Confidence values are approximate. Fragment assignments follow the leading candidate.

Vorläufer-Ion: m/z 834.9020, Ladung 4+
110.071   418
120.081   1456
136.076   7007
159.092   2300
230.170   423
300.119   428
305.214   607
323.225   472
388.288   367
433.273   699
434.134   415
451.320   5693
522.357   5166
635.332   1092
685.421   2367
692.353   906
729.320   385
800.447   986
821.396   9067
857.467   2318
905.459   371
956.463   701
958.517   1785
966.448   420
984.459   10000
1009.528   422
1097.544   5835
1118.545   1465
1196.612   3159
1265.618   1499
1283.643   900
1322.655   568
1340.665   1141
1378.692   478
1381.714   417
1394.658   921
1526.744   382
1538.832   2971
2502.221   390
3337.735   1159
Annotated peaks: {"451.320": "y1 +K[TMTpro]", "522.357": "y2 +A", "685.421": "y3 +Y", "800.447": "y4 +D", "857.467": "y5 +G", "958.517": "y6 +T", "1118.545": "y7 +C[Carbamidomethyl]", "1265.618": "y8 +F", "1394.658": "y9 +E", "433.273": "b1 +[TMTpro]-Q", "635.332": "b3 +SD", "692.353": "b4 +G", "821.396": "b5 +E", "984.459": "b6 +Y", "1097.544": "b7 +L", "1196.612": "b8 +V", "1283.643": "b9 +S", "1340.665": "b10 +G", "1526.744": "b11 +W", "966.448": "b6-H2O", "1322.655": "b10-H2O", "956.463": "a6", "434.134": "internal C[Carbamidomethyl]TGD", "120.081": "immonium F", "136.076": "immonium Y", "159.092": "immonium W", "305.214": "intact tag"}
Putative peptide: [TMTpro]-QSDGEYLVSGWSETVEFC[Carbamidomethyl]TGDYAK[TMTpro] [99%]
Modified residues: a TMTpro tag on the N-terminus, carbamidomethylation on C18 and a TMTpro tag on K24 | Formula: C135[13C]14H220N30[15N]4O50S | Calculated mass: 3335.5789 Da | Error: -0.0 ppm | Explained intensity: 89% | Cleavages seen: 19 of 23 | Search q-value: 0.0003 | Protein: Phytanoyl-CoA hydroxylase-interacting protein (Phyhip, Q568Z9) | Residues: 94-117 | Precursor neutral mass: 3335.579 Da | Residues the ladder does not order: S2-D3, S12-V15

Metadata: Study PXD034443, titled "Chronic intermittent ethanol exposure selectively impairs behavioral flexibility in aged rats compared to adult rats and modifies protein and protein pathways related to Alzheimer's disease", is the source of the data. The material is from Rattus norvegicus. The sample: material: hippocampus; time: aged (70 weeks old at start); tmt mix: ethanol gavage and water gavage rats; fraction: 18. Enzyme: trypsin. The measurements were made on Q Exactive HF.